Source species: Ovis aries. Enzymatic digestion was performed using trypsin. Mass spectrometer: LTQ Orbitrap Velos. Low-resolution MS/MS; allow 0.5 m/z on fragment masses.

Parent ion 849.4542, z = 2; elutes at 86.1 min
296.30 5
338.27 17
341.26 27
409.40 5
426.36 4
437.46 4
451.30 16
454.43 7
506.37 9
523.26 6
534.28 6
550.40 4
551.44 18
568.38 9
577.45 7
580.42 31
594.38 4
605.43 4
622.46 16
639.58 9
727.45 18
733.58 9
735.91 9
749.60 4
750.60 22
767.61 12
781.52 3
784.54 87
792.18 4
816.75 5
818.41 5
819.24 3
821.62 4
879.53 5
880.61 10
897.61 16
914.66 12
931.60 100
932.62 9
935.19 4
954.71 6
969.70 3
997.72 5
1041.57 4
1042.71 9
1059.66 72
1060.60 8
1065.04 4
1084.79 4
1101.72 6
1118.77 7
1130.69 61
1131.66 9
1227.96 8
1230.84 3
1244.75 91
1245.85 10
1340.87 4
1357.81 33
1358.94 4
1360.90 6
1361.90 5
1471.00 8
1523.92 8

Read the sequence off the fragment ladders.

Neutral mass 1696.894 Da (precursor m/z 849.4542, 2+).

y series, read from the C-terminus, beginning at water plus a proton (19.018):
y2 338.27: +319.25 = a gap that may be R + Y (this step gives no order)
y3 451.30: +113.03 = L/I
y4 580.42: +129.12 = E
y5 727.45: +147.03 = F
y6 784.54: +57.09 = G
y7 931.60: +147.06 = F
y8 1059.66: +128.06 = K/Q
y9 1130.69: +71.03 = A
y10 1244.75: +114.06 = N
y11 1357.81: +113.06 = L/I
y12 1471.00: +113.19 = L/I
Taking the last y ion from MH+ leaves 226.90 = a gap that may be A + R, or K/Q + V, or L/I + N (this step gives no order)

For the b series, read from the N-terminus and start from a proton (1.007):
b ion 341.26: +340.25 = an unread stretch
b ion 454.43: +113.17 = L/I
b ion 568.38: +113.95 = N
b ion 639.58: +71.20 = A
b ion 767.61: +128.03 = K/Q
b ion 914.66: +147.05 = F
b ion 1118.77: +204.11 = a gap that may be F + G, or G + M(+15.99) (this step gives no order)
b ion 1360.90: +242.13 = a gap that may be E + L/I, or K/Q + N (this step gives no order)
b ion 1523.92: +163.02 = Y
MH+ minus water minus the last b ion: 155.97 = R

Reading, N- to C-terminus: [226.90]LLNA(K/Q)FGFELYR (unresolved stretches are given as masses). L = Leu or Ile.

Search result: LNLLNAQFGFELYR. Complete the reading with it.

- LN: calculated 227.127, observed 226.90
Peptide mass: 1696.894 Da (calculated).

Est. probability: 99%
Peak labels: 338.27 y2, 341.26 b3, 426.36 a4, 437.46 b4-NH3, 451.30 y3, 454.43 b4, 550.40 b5-H2O, 551.44 b5-NH3, 568.38 b5, 580.42 y4, 622.46 b6-NH3, 639.58 b6, 727.45 y5, 735.91 y12^2, 749.60 b7-H2O, 750.60 b7-NH3, 767.61 b7, 784.54 y6, 897.61 b8-NH3, 914.66 b8, 931.60 y7, 932.62 y7 13C, 954.71 b9-NH3, 1041.57 y8-H2O, 1042.71 y8-NH3, 1059.66 y8, 1060.60 y8 13C, 1101.72 b10-NH3, 1118.77 b10, 1130.69 y9, 1131.66 y9 13C, 1230.84 b11-NH3, 1244.75 y10, 1245.85 y10 13C, 1340.87 y11-NH3, 1357.81 y11, 1358.94 y11 13C, 1360.90 b12, 1361.90 b12 13C, 1471.00 y12, 1523.92 b13